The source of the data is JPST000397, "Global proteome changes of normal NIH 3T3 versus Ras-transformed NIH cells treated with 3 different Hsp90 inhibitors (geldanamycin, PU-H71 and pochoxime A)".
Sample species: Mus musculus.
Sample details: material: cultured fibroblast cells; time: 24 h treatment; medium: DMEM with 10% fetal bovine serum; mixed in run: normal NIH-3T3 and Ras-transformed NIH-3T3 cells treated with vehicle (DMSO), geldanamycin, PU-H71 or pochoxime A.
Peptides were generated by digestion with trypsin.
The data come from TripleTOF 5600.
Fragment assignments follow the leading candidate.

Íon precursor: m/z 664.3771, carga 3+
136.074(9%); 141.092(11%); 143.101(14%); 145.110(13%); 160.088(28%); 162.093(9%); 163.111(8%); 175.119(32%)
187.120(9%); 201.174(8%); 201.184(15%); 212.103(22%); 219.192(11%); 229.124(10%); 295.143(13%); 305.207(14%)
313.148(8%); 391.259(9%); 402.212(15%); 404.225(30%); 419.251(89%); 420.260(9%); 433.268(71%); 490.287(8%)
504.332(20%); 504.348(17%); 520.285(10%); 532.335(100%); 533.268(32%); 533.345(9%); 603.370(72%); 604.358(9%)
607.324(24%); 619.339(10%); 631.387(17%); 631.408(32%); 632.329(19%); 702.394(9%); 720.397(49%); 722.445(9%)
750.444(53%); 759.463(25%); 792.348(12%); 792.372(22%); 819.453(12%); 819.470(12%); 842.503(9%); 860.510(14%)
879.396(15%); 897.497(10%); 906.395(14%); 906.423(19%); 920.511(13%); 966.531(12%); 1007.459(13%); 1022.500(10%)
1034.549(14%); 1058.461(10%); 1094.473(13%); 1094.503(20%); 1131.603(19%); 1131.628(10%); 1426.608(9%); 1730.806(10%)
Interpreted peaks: y1 +R = 175.119 | y4 +TPF = 520.285 | y5 +S = 607.324 | y6 +L = 720.397 | y7 +V = 819.470 | y8 +T = 920.511 | y9 +N = 1034.549 | y10 +P = 1131.603 | b1 +[iTRAQ8plex]-Q = 433.268 | b2 +V = 532.335 | b3 +V = 631.408 | b4 +Q = 759.463 | b5 +T = 860.510 | y3-NH3 = 402.212 | y6-H2O = 702.394 | b5-H2O = 842.503 | a2 = 504.348 | internal TPN = 313.148
Peptide: [iTRAQ8plex]-QVVQTPNTVLSTPFR
Estimated confidence: 99%
Mods: an iTRAQ 8-plex tag on the N-terminus | Elemental formula: C82[13C]7H147N24[15N]O26 | Observed mass: 1990.109 Da | Stretches of unproven order: T12-F14